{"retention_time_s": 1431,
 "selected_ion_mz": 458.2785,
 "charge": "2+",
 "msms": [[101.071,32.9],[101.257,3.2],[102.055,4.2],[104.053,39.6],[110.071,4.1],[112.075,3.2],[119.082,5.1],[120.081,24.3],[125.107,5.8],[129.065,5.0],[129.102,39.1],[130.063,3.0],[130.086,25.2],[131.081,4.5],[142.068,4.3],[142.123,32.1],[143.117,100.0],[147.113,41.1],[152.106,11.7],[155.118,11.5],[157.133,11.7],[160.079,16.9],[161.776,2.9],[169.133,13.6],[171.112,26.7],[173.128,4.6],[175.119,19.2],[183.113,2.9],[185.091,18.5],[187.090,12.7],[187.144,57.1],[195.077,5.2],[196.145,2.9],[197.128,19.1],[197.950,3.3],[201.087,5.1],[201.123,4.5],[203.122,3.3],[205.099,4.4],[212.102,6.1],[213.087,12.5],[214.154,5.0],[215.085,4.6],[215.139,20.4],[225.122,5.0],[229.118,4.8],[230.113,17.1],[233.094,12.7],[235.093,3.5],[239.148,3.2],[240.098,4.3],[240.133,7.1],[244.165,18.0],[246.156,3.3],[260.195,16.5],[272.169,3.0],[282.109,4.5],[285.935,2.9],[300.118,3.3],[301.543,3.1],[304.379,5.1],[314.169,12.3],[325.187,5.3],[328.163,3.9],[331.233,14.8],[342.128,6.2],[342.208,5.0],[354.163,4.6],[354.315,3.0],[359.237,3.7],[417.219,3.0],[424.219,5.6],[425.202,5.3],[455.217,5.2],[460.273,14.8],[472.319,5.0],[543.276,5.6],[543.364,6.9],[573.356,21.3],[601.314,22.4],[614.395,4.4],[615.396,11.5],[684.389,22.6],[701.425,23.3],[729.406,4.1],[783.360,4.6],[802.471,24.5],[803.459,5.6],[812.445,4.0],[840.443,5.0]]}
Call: LTQIEALK
Confidence: 0.99
Modified residues: none
Elemental formula: C41H74N10O13
Precursor error: -1.3 ppm
Share of listed intensity explained: 38%
Cleavages seen: 7 of 7
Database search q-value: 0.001
Source protein: Uncharacterized protein (PCOR1329_LOCUS14831, A0ABN9QTM7)
Protein positions: 240-247
Neutral mass: 914.542 Da
Fragment ions:
- 101.071: imm Q
- 102.055: imm E
- 129.102: y1-H2O
- 130.086: y1-NH3
- 147.113: y1
- 187.144: a2
- 197.128: b2-H2O
- 215.139: b2
- 260.195: y2
- 314.169: internal IEA
- 325.187: b3-H2O
- 331.233: y3
- 342.208: y6-H2O++
- 460.273: y4
- 573.356: y5
- 684.389: y6-NH3
- 701.425: y6
- 802.471: y7
Probable second peptide in the scan: DPSAALIAR [z=2] - y1 175.119, b2 213.087, y2 246.156, b3 300.118, y3 359.237, y4 472.319, y5 543.364, y6 614.395

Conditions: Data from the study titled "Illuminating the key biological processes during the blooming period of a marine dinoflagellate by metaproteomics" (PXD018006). Sample source (organism): Prorocentrum donghaiense. Trypsin digestion, Strata-X C18 desalting, high-pH reversed-phase fractionation into 10 fractions, each analysed twice by nano-LC-MS/MS on a Q Exactive HF, data-dependent top-30 acquisition, label-free. Recorded for this sample: material: cells (field phytoplankton); setting: coastal sea, dinoflagellate bloom area; extract: tryptic peptides, high-pH reversed-phase fraction. enzyme=trypsin. Instrument = Q Exactive HF; fragmentation = HCD.